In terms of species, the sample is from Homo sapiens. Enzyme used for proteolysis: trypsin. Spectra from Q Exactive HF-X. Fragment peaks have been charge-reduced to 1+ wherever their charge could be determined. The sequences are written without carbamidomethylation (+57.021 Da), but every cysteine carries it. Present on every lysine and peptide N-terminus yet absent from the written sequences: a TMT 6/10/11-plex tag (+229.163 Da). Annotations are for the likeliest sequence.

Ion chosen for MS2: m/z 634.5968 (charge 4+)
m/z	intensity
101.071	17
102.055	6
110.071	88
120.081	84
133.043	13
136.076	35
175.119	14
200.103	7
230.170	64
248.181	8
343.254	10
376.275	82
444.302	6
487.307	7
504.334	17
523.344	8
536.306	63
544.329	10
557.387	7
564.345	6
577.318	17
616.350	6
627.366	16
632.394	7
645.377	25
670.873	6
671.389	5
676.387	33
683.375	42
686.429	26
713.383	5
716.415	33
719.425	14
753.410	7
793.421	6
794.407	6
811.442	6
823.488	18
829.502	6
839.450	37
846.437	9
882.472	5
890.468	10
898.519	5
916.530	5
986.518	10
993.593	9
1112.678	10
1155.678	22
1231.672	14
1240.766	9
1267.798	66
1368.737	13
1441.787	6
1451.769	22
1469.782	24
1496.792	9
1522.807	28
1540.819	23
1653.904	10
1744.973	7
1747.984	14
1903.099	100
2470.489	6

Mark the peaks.
y1 +K 376.275
y2 +C 536.306
y3 +F 683.375
y4 +Q 811.442
y5 +A 882.472
b1 +I 343.254
b3 +SN 544.329
b4 +T 645.377
b5 +A 716.415
b6 +I 829.502
b7 +S 916.530
b10 +ISD 1231.672
b11 +H 1368.737
b12 +T 1469.782
b13 +A 1540.819
b14 +L 1653.904
y4-H2O 793.421
y4-NH3 794.407
b4-H2O 627.366
b7-H2O 898.519
b12-H2O 1451.769
b13-H2O 1522.807
a12 1441.787
int AQ 200.103
Imm-Q 101.071
Imm-H 110.071
Imm-F 120.081
Imm-C(cam) 133.043
tag ion 230.170

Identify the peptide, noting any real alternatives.
ISNTAISISDHTALAQFCK [99%]

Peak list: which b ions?
b1, b3, b4, b5, b6, b7, b10, b11, b12, b13 and b14.